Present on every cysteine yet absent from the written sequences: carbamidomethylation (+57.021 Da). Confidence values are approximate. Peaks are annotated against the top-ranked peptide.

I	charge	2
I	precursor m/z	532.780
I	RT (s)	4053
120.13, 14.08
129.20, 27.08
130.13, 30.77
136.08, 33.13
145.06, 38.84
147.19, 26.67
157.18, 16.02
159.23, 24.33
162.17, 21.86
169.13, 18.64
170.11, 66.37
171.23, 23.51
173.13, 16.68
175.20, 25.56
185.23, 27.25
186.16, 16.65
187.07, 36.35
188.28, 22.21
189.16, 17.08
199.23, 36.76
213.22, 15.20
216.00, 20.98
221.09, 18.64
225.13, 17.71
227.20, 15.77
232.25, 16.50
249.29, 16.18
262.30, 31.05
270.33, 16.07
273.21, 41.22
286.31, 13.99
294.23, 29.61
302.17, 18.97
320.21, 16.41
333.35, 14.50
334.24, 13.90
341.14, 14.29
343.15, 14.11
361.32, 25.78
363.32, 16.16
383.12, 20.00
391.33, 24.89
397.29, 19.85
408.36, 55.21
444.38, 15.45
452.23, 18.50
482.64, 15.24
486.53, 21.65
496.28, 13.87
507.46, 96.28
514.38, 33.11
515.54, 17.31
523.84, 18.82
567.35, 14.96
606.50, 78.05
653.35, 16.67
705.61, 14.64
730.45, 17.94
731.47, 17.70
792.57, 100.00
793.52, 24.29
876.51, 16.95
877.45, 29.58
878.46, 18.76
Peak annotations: 147.19 -> y1, 294.23 -> y2, 408.36 -> y3, 507.46 -> y4, 606.50 -> y5, 792.57 -> y6, 145.06 -> b2, 273.21 -> b3, 129.20 -> y1-H2O, 130.13 -> y1-NH3, 391.33 -> y3-NH3, 523.84 -> parent-H2O^2, 120.13 -> immonium F, 159.23 -> immonium W, 793.52 -> y6 13C
Peptide call: SGQWVVNFK
Estimated confidence: 99%
Competing matches: -
PTMs: none | Intensity explained: 38% | Protein match: Multifunctional fusion protein (secD, Q9RTE3) | Order not fixed by the main ion series: S1-G2

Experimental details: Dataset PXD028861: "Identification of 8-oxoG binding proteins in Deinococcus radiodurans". The sample was prepared from Deinococcus radiodurans R1 = ATCC 13939 = DSM 20539. Cleavage enzyme: trypsin. Fragmented using HCD. Fragments were measured at unit resolution, so match them within 0.5 m/z.